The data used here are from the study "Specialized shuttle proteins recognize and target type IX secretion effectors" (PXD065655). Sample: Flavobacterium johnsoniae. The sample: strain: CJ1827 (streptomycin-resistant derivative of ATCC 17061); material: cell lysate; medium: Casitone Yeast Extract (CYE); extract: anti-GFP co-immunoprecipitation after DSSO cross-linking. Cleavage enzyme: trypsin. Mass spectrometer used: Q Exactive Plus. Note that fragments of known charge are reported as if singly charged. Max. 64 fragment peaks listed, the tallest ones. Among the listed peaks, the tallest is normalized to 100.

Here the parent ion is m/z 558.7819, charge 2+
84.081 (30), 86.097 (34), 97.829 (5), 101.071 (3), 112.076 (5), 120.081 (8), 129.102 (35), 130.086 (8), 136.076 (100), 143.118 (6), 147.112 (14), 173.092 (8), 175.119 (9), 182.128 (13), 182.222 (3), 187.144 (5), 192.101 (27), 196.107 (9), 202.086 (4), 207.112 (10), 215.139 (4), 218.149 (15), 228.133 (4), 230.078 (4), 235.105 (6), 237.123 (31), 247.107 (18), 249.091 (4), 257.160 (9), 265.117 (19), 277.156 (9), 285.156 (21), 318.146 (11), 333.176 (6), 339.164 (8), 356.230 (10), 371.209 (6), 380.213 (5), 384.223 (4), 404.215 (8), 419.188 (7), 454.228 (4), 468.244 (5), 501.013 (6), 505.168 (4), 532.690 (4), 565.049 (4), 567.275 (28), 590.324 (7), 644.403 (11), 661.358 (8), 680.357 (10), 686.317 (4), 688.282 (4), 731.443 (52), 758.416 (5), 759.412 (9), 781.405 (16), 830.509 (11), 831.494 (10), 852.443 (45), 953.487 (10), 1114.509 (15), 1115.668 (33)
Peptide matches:
  YTATIYADAK (99%)
Elemental formula: C51H77N11O17
Monoisotopic mass: 1115.5499 Da
Mass error: -0.6 ppm
Matched intensity: 58%
Bond coverage: 9 of 9
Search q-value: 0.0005
Measured neutral mass: 1115.549 Da
Order not fixed by the main ion series: none
Interpreted peaks:
84.081 30 imm K-NH3
86.097 34 imm L/I
97.829 5 none
101.071 3 none
112.076 5 none
120.081 8 none
129.102 35 y1-H2O
130.086 8 y1-NH3
136.076 100 imm Y
143.118 6 none
147.112 14 y1
173.092 8 internal TA
175.119 9 none
182.128 13 none
182.222 3 none
187.144 5 internal TI-CO
192.101 27 none
196.107 9 none
202.086 4 none
207.112 10 internal YA-CO
215.139 4 internal TI
218.149 15 y2
228.133 4 none
230.078 4 none
235.105 6 internal YA
237.123 31 a2
247.107 18 b2-H2O
249.091 4 none
257.160 9 none
265.117 19 b2
277.156 9 internal IY
285.156 21 none
318.146 11 b3-H2O
333.176 6 y3
339.164 8 none
356.230 10 none
371.209 6 none
380.213 5 none
384.223 4 none
404.215 8 y4
419.188 7 b4-H2O
454.228 4 none
468.244 5 y9-H2O^2+
501.013 6 none
505.168 4 none
532.690 4 none
565.049 4 none
567.275 28 y5
590.324 7 none
644.403 11 none
661.358 8 none
680.357 10 y6
686.317 4 none
688.282 4 none
731.443 52 none
758.416 5 none
759.412 9 none
781.405 16 y7
830.509 11 none
831.494 10 none
852.443 45 y8
953.487 10 y9
1114.509 15 none
1115.668 33 none